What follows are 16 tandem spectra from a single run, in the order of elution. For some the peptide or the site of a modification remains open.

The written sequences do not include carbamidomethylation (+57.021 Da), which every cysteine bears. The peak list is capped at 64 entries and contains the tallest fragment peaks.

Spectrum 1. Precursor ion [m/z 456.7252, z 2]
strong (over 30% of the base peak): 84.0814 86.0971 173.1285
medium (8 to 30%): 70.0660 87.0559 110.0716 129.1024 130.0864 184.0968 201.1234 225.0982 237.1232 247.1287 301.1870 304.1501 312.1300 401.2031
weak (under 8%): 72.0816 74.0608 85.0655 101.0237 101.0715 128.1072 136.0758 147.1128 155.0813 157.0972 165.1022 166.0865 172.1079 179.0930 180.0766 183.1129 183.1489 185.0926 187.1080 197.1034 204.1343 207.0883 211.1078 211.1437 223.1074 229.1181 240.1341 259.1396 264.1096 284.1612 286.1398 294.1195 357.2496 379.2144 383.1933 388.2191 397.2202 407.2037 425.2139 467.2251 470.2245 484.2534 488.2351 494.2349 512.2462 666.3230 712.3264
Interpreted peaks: 247.1287 = y2+; 304.1501 = y3+; 401.2031 = y4+; 488.2351 = y5+; 225.0982 = b2+; 425.2139 = b4+; 512.2462 = b5+; 666.3230 = b7+; 229.1181 = y2-H2O+; 286.1398 = y3-H2O+; 383.1933 = y4-H2O+; 470.2245 = y5-H2O+; 207.0883 = b2-H2O+; 407.2037 = b4-H2O+; 494.2349 = b5-H2O+; 197.1034 = a2+; 397.2202 = a4+; 484.2534 = a5+; 70.0660 = Imm-P; 86.0971 = Imm-L/I; 110.0716 = Imm-H
Rank 1: HSLSSPGDL [fairly confident, 85%] / HSSLSPGDL [doubtful, 15%]
Monoisotopic mass: 911.4349 Da
Mass error: +1.1 ppm
Explained intensity: 34%
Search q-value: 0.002

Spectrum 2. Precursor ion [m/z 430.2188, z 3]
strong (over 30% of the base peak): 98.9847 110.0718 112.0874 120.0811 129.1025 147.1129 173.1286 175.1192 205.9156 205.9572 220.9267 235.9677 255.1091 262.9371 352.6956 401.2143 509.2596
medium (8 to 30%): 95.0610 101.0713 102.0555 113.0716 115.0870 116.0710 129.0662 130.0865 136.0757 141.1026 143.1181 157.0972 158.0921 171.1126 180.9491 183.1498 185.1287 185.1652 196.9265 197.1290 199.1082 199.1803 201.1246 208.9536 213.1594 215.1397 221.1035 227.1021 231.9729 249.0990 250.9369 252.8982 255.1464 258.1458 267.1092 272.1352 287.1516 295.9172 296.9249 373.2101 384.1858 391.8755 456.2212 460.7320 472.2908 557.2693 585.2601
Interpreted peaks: 175.1192 = y1+; 401.2143 = y3+; 352.6956 = y5++; 460.7320 = y7++; 509.2596 = y8++; 391.8755 = y9+++; 272.1352 = b2+; 456.2212 = b4+; 585.2601 = b5+; 158.0921 = y1-NH3+; 384.1858 = y3-NH3+; 255.1091 = b2-NH3+; 557.2693 = a5+; 102.0555 = Imm-E; 112.0874 = Imm-R-NH3; 120.0811 = Imm-F
Rank 1: DRPSEFRPER [confident, 99%]
Monoisotopic mass: 1287.6320 Da
Mass error: +2.0 ppm
Explained intensity: 34%
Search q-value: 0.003

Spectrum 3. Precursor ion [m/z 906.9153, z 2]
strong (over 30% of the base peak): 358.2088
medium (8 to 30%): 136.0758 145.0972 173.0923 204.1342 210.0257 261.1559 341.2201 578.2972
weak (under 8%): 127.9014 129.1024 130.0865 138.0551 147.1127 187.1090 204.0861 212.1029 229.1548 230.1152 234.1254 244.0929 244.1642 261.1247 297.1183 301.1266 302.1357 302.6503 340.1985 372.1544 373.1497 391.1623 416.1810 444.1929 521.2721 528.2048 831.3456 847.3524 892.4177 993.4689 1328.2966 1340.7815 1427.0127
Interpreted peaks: 147.1127 = y1+; 204.1342 = y2+; 261.1559 = y3+; 358.2088 = y4+; 521.2721 = y5+; 578.2972 = y6+; 892.4177 = y9+; 993.4689 = y10+; 173.0923 = b2+; 302.1357 = b3+; 416.1810 = b4+; 129.1024 = y1-H2O+; 130.0865 = y1-NH3+; 187.1090 = y2-NH3+; 340.1985 = y4-H2O+; 145.0972 = a2+; 212.1029 = PGG internal; 230.1152 = ATG internal; 244.0929 = EN internal; 261.1247 = YP internal; 372.1544 = GEQG internal; 373.1497 = ENF-H2O internal; 391.1623 = ENF internal; 136.0758 = Imm-Y
Rank 1: TAENFANATGEQGYPGGK with an M+1 precursor [confident, 98%]
Monoisotopic mass: 1810.8122 Da
Explained intensity: 75%
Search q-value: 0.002

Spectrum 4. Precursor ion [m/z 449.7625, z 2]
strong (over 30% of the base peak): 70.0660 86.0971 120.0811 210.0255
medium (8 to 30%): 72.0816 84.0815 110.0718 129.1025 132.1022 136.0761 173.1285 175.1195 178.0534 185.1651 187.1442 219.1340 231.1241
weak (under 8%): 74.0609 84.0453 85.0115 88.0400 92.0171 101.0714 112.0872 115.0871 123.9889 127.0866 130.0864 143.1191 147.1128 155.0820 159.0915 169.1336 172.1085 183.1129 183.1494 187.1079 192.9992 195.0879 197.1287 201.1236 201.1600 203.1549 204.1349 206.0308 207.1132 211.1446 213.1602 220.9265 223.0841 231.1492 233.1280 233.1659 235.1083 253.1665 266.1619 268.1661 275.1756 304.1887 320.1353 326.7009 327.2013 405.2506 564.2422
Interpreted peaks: no assignments
Rank 1: unidentified

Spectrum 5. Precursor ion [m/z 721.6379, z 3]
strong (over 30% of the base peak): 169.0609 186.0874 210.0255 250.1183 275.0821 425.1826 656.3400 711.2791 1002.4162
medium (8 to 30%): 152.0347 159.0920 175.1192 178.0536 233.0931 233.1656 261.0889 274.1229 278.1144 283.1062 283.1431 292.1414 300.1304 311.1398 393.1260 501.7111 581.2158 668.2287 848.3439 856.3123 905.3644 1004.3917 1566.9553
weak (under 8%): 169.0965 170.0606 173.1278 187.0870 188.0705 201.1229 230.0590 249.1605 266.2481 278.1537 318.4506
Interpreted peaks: 278.1537 = y2+; 711.2791 = y6+; 848.3439 = y7+; 905.3644 = y8+; 1002.4162 = y9+; 501.7111 = y9++; 186.0874 = b2+; 300.1304 = b3+; 169.0609 = b2-NH3+; 283.1062 = b3-NH3+; 292.1414 = PGH internal; 425.1826 = NYF internal; 581.2158 = PGHCE internal
Rank 1: GQNYFICNYPGHCESGMK with an M+1 precursor [fairly confident, 90%]
Monoisotopic mass: 2160.8816 Da
Explained intensity: 46%
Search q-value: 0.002

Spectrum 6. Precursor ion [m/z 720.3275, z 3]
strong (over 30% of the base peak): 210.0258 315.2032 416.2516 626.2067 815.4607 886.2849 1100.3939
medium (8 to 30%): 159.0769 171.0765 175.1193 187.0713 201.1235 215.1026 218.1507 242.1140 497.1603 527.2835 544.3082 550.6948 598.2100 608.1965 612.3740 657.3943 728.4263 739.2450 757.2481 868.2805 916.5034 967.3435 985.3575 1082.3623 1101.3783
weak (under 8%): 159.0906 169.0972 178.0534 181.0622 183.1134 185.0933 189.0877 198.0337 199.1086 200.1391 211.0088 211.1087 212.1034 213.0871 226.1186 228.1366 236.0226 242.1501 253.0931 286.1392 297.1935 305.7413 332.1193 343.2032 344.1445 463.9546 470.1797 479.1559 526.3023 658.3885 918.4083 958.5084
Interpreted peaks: 218.1507 = y2+; 315.2032 = y3+; 416.2516 = y4+; 544.3082 = y5+; 657.3943 = y6+; 728.4263 = y7+; 815.4607 = y8+; 916.5034 = y9+; 497.1603 = b4+; 626.2067 = b5+; 757.2481 = b6+; 886.2849 = b7+; 985.3575 = b8+; 1100.3939 = b9+; 550.6948 = b9++; 200.1391 = y2-H2O+; 201.1235 = y2-NH3+; 297.1935 = y3-H2O+; 526.3023 = y5-H2O+; 527.2835 = y5-NH3+; 479.1559 = b4-H2O+; 608.1965 = b5-H2O+; 739.2450 = b6-H2O+; 868.2805 = b7-H2O+; 967.3435 = b8-H2O+; 1082.3623 = b9-H2O+; 598.2100 = a5+; 159.0769 = SA internal; 169.0972 = PA internal; 171.0765 = TS-H2O internal; 187.0713 = DA internal; 189.0877 = TS internal; 199.1086 = TP internal; 215.1026 = VD internal; 242.1501 = IQ internal; 253.0931 = DH internal; 286.1392 = VDA internal; 344.1445 = EVD internal
Rank 1: EDDHEMEVDAATSAIQTPAK with an M+1 precursor [confident, 99%]
Monoisotopic mass: 2156.9532 Da
Explained intensity: 75%
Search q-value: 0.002

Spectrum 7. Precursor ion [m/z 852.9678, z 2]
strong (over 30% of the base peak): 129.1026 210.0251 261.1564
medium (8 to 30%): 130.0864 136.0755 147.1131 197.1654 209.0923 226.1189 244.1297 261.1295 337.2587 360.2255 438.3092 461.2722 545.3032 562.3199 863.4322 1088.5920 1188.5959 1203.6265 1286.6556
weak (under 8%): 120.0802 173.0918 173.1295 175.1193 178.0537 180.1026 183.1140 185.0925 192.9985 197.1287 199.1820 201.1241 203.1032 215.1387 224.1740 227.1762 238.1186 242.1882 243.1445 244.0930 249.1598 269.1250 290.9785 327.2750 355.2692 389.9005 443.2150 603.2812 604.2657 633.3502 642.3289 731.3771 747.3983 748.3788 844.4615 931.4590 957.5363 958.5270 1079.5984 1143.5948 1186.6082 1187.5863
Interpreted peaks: 147.1131 = y1+; 261.1564 = y2+; 360.2255 = y3+; 461.2722 = y4+; 562.3199 = y5+; 633.3502 = y6+; 748.3788 = y7+; 1203.6265 = y11+; 242.1882 = b2+; 355.2692 = b3+; 731.3771 = b6+; 844.4615 = b7+; 957.5363 = b8+; 1143.5948 = b10+; 129.1026 = y1-H2O+; 130.0864 = y1-NH3+; 243.1445 = y2-H2O+; 244.1297 = y2-NH3+; 1186.6082 = y11-NH3+; 1286.6556 = y12-CH4SO+; 224.1740 = b2-H2O+; 337.2587 = b3-H2O+; 438.3092 = b4-CH4SO+; 327.2750 = a3+
Rank 1: KLIM[Oxidation]NDLLN[Deamidated]ATTVNK [fairly confident, 85%]
Monoisotopic mass: 1703.9128 Da
Mass error: +4.9 ppm
Explained intensity: 53%
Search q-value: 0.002

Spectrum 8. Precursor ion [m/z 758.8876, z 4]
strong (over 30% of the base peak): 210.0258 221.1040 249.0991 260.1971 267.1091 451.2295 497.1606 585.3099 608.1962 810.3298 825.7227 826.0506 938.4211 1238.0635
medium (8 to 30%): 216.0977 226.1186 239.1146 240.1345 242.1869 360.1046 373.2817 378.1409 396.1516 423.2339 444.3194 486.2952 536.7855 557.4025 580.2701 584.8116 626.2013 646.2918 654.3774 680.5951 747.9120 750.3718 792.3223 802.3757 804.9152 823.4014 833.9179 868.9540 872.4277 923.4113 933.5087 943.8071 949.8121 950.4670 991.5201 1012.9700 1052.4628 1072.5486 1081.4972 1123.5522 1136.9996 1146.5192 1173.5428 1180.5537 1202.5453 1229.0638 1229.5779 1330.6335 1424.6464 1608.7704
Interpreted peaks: 260.1971 = y2+; 373.2817 = y3+; 444.3194 = y4+; 557.4025 = y5+; 747.9120 = y13++; 933.5087 = y16++; 949.8121 = y24+++; 451.2295 = b4+; 226.1186 = b4++; 580.2701 = b5+; 810.3298 = b7+; 923.4113 = b8+; 1180.5537 = b20++; 1238.0635 = b21++; 825.7227 = b21+++; 242.1869 = y2-H2O+; 792.3223 = b7-H2O+; 1229.0638 = b21-H2O++; 423.2339 = a4+; 360.1046 = EDD internal; 378.1409 = EHE-H2O internal; 396.1516 = EHE internal; 497.1606 = HEDD internal; 826.0506 = b21+++ 13C
Rank 1: AIEHEDDLKDEKNPRPLDEDDIALLK with an M+1 precursor [fairly confident, 90%]
Monoisotopic mass: 3030.5146 Da
Explained intensity: 46%
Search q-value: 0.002

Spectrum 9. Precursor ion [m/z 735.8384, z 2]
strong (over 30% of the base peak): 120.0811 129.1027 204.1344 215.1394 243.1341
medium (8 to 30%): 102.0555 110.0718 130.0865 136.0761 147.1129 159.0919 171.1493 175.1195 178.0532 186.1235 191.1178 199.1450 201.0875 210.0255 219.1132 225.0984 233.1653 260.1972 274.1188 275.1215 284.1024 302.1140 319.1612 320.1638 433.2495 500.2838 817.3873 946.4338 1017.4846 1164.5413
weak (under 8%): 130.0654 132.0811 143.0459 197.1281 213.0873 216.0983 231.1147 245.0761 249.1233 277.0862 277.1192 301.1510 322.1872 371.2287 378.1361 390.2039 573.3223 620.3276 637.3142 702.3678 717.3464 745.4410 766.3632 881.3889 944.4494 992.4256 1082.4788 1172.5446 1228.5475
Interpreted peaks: 147.1129 = y1+; 260.1972 = y2+; 637.3142 = y5+; 766.3632 = y6+; 881.3889 = y7+; 1228.5475 = y10+; 243.1341 = b2+; 390.2039 = b3+; 129.1027 = y1-H2O+; 130.0865 = y1-NH3+; 371.2287 = y3-H2O+; 573.3223 = y5-CH4SO+; 702.3678 = y6-CH4SO+; 946.4338 = y8-CH4SO+; 992.4256 = y8-H2O+; 1164.5413 = y10-CH4SO+; 215.1394 = a2+; 378.1361 = ETM[Oxidation] internal; 102.0555 = Imm-E; 120.0811 = Imm-F
Rank 1: LEFAEDETM[Oxidation]EIK [confident, 99%]
Monoisotopic mass: 1469.6596 Da
Mass error: +1.8 ppm
Explained intensity: 43%
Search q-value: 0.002

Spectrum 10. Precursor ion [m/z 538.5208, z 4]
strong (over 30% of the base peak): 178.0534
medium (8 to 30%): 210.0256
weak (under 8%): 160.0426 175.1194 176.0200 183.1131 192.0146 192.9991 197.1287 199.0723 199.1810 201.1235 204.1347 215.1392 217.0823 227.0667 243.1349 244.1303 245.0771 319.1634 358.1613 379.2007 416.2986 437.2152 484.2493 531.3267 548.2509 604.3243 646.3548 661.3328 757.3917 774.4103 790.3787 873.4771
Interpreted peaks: 175.1194 = y1+; 416.2986 = y3+; 531.3267 = y4+; 646.3548 = y5+; 774.4103 = y6+; 873.4771 = y7+; 548.2509 = b5+; 661.3328 = b6+; 790.3787 = b7+; 757.3917 = y6-NH3+; 379.2007 = y6-NH3++; 484.2493 = b5-CH4SO+
Rank 1: KGM[Oxidation]SQLELEDEVQDDLKR with an M+2 precursor [confident, 99%]
Monoisotopic mass: 2148.0369 Da
Explained intensity: 17%

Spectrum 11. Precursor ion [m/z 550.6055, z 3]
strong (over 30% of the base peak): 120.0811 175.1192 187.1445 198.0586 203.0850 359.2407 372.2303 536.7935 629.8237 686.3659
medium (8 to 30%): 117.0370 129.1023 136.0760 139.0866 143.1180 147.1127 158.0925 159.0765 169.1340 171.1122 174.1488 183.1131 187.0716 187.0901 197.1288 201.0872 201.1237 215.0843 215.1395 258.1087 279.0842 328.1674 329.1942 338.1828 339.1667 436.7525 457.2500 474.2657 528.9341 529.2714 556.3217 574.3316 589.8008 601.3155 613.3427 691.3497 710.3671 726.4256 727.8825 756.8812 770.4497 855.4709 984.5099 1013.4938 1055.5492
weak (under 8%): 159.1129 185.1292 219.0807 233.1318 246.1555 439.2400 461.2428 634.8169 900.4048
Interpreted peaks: 175.1192 = y1+; 246.1555 = y2+; 359.2407 = y3+; 474.2657 = y4+; 372.2303 = y6++; 436.7525 = y7++; 536.7935 = y9++; 601.3155 = y10++; 629.8237 = y11++; 686.3659 = y12++; 279.0842 = b2+; 158.0925 = y1-NH3+; 613.3427 = y5-NH3+; 726.4256 = y6-NH3+; 855.4709 = y7-NH3+; 984.5099 = y8-NH3+; 1055.5492 = y9-NH3+; 215.0843 = b2-CH4SO+; 328.1674 = b3-CH4SO+; 529.2714 = precursor-CH4SO+++; 143.1180 = LG-CO internal; 159.0765 = GE-CO internal; 171.1122 = LG internal; 185.1292 = IA internal; 187.0716 = GE internal; 201.0872 = EA internal; 258.1087 = GEA internal
Rank 1: M[Oxidation]MLGEAEEIRDIAR [leaning, 70%] / MM[Oxidation]LGEAEEIRDIAR [doubtful, 30%]

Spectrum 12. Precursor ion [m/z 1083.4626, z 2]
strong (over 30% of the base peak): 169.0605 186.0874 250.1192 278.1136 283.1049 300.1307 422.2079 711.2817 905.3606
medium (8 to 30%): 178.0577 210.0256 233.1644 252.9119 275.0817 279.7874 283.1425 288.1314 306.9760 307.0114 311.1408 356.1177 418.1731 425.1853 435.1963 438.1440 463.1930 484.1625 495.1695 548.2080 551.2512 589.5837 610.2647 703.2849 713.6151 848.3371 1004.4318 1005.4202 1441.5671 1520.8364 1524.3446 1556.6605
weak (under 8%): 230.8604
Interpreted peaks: 422.2079 = y4+; 551.2512 = y5+; 711.2817 = y6+; 848.3371 = y7+; 905.3606 = y8+; 1004.4318 = y9+; 1441.5671 = y12+; 186.0874 = b2+; 300.1307 = b3+; 463.1930 = b4+; 610.2647 = b5+; 169.0605 = b2-NH3+; 283.1049 = b3-NH3+; 435.1963 = a4+; 250.1192 = NY-CO internal; 275.0817 = CN internal; 278.1136 = NY internal; 283.1425 = YF-CO internal; 311.1408 = YF internal; 425.1853 = NYF internal; 438.1440 = CNY internal; 484.1625 = GHCE internal
Rank 1: GQNYFICNYVGHCESGMK with an M+2 precursor [confident, 99%]
Monoisotopic mass: 2162.8972 Da
Explained intensity: 75%

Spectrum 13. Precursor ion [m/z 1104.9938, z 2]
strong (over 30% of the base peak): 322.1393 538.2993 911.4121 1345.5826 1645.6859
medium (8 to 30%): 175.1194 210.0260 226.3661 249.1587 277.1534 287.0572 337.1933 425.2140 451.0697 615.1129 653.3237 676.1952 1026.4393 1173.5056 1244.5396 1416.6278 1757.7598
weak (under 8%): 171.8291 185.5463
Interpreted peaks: 175.1194 = y1+; 425.2140 = y3+; 538.2993 = y4+; 653.3237 = y5+; 911.4121 = y7+; 1026.4393 = y8+; 1173.5056 = y9+; 1244.5396 = y10+; 1345.5826 = y11+; 1416.6278 = y12+; 1645.6859 = y15+; 322.1393 = b3+; 249.1587 = YL-CO internal; 277.1534 = YL internal
Rank 1: SAYLQGGDATAFDEEDLYSR with an M+1 precursor [confident, 99%]
Monoisotopic mass: 2206.9655 Da
Explained intensity: 83%
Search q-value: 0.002

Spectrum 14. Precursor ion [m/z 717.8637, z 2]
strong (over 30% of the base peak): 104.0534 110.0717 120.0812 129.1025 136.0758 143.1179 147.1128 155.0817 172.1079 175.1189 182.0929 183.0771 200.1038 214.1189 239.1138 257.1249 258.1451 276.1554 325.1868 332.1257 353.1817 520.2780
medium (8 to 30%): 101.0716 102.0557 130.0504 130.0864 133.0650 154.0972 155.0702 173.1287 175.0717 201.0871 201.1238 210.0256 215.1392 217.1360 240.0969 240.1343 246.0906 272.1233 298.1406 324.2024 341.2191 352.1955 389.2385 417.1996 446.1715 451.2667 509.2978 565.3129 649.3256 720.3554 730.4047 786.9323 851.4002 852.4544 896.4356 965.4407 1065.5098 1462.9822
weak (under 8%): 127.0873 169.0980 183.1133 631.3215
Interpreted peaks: 147.1128 = y1+; 276.1554 = y2+; 389.2385 = y3+; 520.2780 = y4+; 649.3256 = y5+; 720.3554 = y6+; 851.4002 = y7+; 965.4407 = y8+; 200.1038 = b2+; 257.1249 = b3+; 129.1025 = y1-H2O+; 130.0864 = y1-NH3+; 258.1451 = y2-H2O+; 631.3215 = y5-H2O+; 417.1996 = y7-H2O++; 182.0929 = b2-H2O+; 183.0771 = b2-NH3+; 239.1138 = b3-H2O+; 240.0969 = b3-NH3+; 352.1955 = b4-H2O+; 353.1817 = b4-NH3+; 451.2667 = b5-H2O+; 565.3129 = b6-H2O+; 896.4356 = b9-H2O+; 101.0716 = a1+; 172.1079 = a2+; 201.0871 = AE internal; 214.1189 = VN internal; 246.0906 = NM internal; 332.1257 = MAE internal; 341.2191 = AGIV internal; 446.1715 = NMAE internal; 102.0557 = Imm-E; 104.0534 = Imm-M
Rank 1: QAGIVNMAEMLEK with an M+1 precursor [confident, 99%]
Monoisotopic mass: 1432.7054 Da
Explained intensity: 56%
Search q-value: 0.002

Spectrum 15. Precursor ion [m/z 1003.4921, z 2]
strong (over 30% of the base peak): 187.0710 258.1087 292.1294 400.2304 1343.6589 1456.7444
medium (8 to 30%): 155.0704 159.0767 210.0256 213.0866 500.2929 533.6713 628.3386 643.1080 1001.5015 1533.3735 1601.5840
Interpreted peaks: 400.2304 = y4+; 628.3386 = y6+; 1001.5015 = y9+; 1343.6589 = y12+; 1456.7444 = y13+; 187.0710 = b2+; 258.1087 = b3+; 159.0767 = a2+; 292.1294 = YQ internal
Rank 1: DAAYQIINDELMLDGAPR with an M+1 precursor [fairly confident, 90%]
Monoisotopic mass: 2003.9622 Da
Explained intensity: 71%
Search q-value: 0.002

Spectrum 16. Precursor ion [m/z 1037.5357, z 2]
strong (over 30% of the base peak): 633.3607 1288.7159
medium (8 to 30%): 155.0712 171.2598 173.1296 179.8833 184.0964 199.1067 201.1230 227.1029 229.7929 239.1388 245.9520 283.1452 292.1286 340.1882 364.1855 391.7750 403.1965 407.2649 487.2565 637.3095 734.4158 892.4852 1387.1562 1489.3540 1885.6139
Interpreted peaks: 407.2649 = y3+; 633.3607 = y5+; 734.4158 = y6+; 892.4852 = y8+; 1288.7159 = y12+; 201.1230 = b2+; 364.1855 = b3+; 173.1296 = a2+; 199.1067 = PT internal; 227.1029 = PE internal; 292.1286 = FGS internal; 340.1882 = PEL internal; 487.2565 = PELF internal
Rank 1: SLYFGSMPTVVASTPELFK [fairly confident, 90%]
Monoisotopic mass: 2073.0493 Da
Mass error: +3.7 ppm
Explained intensity: 67%
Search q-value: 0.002

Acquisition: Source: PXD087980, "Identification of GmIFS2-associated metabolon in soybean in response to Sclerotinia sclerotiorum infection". Taxonomy: Glycine max. The study looks for proteins that associate with soybean isoflavone synthase 2 (GmIFS2) in stems infected with Sclerotinia sclerotiorum, to characterise the isoflavonoid metabolon linked to glyceollin biosynthesis. GmIFS2-YFP transgenic plants were pulled down with anti-GFP beads and compared with wild-type extracts spiked with recombinant YFP, with three biological replicates per group. Conditions of this sample: strain: Williams 82; material: stem; genotype: GmIFS2-YFP transgenic; treatment: Sclerotinia sclerotiorum infection; extract: anti-GFP co-immunoprecipitation. Protein digestion was performed with trypsin. The instrument was Q Exactive.